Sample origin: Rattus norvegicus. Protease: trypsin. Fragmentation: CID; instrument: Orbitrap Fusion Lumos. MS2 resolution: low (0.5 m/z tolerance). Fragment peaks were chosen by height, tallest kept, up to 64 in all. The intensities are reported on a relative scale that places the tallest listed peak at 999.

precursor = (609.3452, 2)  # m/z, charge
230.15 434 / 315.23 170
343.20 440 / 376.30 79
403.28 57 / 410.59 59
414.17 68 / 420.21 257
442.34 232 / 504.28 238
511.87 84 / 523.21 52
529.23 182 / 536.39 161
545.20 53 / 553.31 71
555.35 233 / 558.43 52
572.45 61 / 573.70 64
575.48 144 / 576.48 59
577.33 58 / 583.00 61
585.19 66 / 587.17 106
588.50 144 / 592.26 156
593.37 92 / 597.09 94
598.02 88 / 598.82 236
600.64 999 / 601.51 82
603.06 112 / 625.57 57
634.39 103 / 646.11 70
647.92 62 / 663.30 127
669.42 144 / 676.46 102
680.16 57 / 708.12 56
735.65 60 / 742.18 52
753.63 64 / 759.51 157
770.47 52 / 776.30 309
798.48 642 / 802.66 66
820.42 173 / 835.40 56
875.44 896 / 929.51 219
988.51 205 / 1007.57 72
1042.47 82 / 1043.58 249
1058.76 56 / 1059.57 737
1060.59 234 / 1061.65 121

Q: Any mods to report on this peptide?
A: Yep: a TMT 6/10/11-plex tag on the N-terminus.

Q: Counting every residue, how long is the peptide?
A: It has 8 residues.

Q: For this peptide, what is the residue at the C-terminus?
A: R (arginine).

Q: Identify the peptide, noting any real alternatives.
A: (tmt)-LVLNEMNR
Posterior probability: 99%

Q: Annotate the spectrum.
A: parent-H2O²⁺ 600.64, y7 875.44, b5 798.48, b1 343.20, y6 776.30, y3 420.21, b7 1043.58, b3 555.35, b2 442.34, b6 929.51, a1 315.23, b4 669.42, y5 663.30, a5 770.47

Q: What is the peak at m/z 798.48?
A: The peak at m/z 798.48 is assigned to b5, which represents the first 5 residues (LVLNE), charge 1+.